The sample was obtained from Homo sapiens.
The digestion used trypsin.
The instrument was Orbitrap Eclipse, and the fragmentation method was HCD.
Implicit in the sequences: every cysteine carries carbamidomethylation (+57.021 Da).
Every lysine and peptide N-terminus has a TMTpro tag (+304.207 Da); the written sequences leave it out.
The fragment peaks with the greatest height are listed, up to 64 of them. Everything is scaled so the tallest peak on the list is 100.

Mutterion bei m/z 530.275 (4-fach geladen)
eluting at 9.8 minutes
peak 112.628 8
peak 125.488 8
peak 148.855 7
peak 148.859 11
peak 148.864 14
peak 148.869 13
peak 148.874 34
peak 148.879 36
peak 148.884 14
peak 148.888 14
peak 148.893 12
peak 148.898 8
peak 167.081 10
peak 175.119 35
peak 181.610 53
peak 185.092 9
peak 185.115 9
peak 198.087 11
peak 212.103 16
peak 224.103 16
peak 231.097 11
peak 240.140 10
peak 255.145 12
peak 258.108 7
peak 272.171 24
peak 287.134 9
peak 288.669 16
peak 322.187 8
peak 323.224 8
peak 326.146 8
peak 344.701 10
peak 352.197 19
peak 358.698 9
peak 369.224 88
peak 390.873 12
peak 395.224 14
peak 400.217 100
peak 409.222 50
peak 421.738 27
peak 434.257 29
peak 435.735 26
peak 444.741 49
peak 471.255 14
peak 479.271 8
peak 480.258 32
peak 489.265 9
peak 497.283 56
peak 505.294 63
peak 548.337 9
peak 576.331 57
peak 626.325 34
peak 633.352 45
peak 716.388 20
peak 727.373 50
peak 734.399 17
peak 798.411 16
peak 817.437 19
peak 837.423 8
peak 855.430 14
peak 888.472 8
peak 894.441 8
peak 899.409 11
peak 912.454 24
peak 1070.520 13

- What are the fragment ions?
  175.119 (y1), 272.171 (y2), 369.224 (y3), 185.115 (y3 2+), 497.283 (y4), 626.325 (y5), 727.373 (y6), 798.411 (y7), 855.430 (y8), 912.454 (y9), 1070.520 (y11), 434.257 (b1), 505.294 (b2), 576.331 (b3), 633.352 (b4), 734.399 (b5), 255.145 (y2-NH3), 352.197 (y3-NH3), 479.271 (y4-H2O), 480.258 (y4-NH3), 837.423 (y8-H2O), 894.441 (y9-H2O), 716.388 (b5-H2O), 817.437 (b6-H2O), 888.472 (b7-H2O), 548.337 (a3), 231.097 (int. TE), 258.108 (int. EQ), 287.134 (int. AGTG)

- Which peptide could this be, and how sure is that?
  1. EAAGTTAAAGTGGATEQPPR (0.99)

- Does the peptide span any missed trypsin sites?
  There are none.

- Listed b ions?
  b1, b2, b3, b4 and b5.